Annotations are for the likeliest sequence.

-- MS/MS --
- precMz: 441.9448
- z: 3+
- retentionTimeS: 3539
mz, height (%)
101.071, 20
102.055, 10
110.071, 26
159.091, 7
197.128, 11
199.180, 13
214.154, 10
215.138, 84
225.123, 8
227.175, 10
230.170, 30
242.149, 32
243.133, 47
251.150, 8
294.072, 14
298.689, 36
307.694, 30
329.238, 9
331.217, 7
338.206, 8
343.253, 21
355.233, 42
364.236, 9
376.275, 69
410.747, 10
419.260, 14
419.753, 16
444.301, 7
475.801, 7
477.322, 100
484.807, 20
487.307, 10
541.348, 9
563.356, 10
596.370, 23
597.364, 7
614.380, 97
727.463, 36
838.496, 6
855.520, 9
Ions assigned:
- 101.071: imm(Q)
- 102.055: imm(E)
- 110.071: imm(H)
- 199.180: int(IL-CO)
- 214.154: int(LQ-CO)
- 215.138: a_2
- 225.123: b_2-H2O
- 227.175: int(IL)
- 230.170: whole tag
- 242.149: int(LQ)
- 243.133: b_2
- 251.150: int(IH)
- 298.689: y_3-H2O++
- 307.694: y_3++
- 338.206: b_3-H2O
- 355.233: y_4-H2O++
- 364.236: y_4++
- 376.275: y_1
- 419.260: y_5-H2O++
- 419.753: y_5-NH3++
- 475.801: y_6-H2O++
- 477.322: y_2
- 484.807: y_6++
- 541.348: y_7++
- 596.370: y_3-H2O
- 597.364: b_5
- 614.380: y_3
- 727.463: y_4
- 838.496: y_5-NH3
- 855.520: y_5
Assignment: LEILQIHTK[TMT6plex] - 0.99
Modified residues: a TMT 6/10/11-plex tag on K9; Elemental formula: C58[13C]4H107N14[15N]O16; Calculated monoisotopic mass: 1322.8125 Da; Mass error: +0.1 ppm; Bond coverage: 7 of 8; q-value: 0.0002; From protein: Transitional endoplasmic reticulum ATPase (VCP, A0ABI7XMA1); Order taken from the database: L1-E2

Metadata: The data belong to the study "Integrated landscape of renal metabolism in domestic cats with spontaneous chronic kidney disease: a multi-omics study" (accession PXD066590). The sample was obtained from Felis catus. Conditions of this sample: material: kidney cortex. The sample was digested using trypsin. Spectra were acquired on Orbitrap Fusion Lumos.